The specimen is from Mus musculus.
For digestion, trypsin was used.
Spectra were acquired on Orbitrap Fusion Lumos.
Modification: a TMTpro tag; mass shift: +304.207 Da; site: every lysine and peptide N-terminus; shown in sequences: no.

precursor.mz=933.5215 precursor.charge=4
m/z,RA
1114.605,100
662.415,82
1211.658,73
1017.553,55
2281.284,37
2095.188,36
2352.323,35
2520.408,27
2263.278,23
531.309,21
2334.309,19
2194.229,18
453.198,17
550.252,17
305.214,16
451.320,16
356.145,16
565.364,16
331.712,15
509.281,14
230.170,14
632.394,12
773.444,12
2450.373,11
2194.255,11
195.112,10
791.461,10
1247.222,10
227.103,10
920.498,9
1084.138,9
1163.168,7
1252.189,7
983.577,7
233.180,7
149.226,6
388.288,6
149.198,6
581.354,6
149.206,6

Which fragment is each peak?
internal-PP 195.112 | internal-EP 227.103 | cleaved tag 305.214 | y3++ 331.712 | internal-PEE 356.145 | y1 451.320 | internal-PPEE 453.198 | y6++ 509.281 | b2 531.309 | internal-PPPEE 550.252 | y2 565.364 | b5++ 581.354 | y3 662.415 | y4-H2O 773.444 | y4 791.461 | y5 920.498 | b9++ 983.577 | y6 1017.553 | y7 1114.605 | y8 1211.658 | b15-NH3++ 1252.189 | b10 2095.188 | b11 2194.255 | b12-H2O 2263.278 | b12 2281.284 | b13-H2O 2334.309 | b13 2352.323 | b15 2520.408

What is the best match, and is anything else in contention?
PEPTKKEENEVSAPAPPPEEPNK
P(correct): 99%

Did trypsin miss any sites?
Cleavage did not occur after K5 and K6; the total is 2.

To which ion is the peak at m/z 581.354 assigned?
m/z 581.354, ion b5++, the first 5 residues (PEPTK), charge 2+.

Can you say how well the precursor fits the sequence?
The calculated m/z comes out at 933.5216, for an error of -0.1 ppm.